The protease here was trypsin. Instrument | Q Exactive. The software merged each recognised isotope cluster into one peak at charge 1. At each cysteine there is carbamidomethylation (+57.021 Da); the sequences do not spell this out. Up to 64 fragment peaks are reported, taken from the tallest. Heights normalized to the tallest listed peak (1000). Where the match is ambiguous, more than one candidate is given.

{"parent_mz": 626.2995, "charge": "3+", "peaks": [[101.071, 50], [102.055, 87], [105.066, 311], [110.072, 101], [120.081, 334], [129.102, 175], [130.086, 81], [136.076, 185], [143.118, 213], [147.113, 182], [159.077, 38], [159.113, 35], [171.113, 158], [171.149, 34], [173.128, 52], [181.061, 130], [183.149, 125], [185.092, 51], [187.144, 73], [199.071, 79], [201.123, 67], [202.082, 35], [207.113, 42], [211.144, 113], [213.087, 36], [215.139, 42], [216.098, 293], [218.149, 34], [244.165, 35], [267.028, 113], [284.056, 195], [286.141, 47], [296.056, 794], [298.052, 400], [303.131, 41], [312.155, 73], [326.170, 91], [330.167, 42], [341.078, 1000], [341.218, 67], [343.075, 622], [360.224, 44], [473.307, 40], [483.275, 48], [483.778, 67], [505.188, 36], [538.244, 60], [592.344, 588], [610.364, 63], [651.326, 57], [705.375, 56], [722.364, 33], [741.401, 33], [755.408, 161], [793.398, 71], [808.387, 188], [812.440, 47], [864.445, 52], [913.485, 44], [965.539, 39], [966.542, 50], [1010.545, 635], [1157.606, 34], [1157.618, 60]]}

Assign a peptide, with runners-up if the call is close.
SQSSNDTFPTAMHIAAAK (0.99)

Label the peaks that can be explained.
101.07 imm Q; 110.07 imm H; 120.08 imm F; 129.10 y(1)-H2O; 130.09 y(1)-NH3; 147.11 y(1); 199.07 b(2)-NH3; 201.12 y(2)-NH3; 216.10 b(2); 218.15 y(2); 303.13 b(3); 360.22 y(4); 473.31 y(5); 538.24 int(PTAMH); 610.36 y(6); 651.33 int(PTAMHI); 741.40 y(7); 812.44 y(8); 913.49 y(9); 1010.55 y(10); 1157.62 y(11)

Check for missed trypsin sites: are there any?
It has none.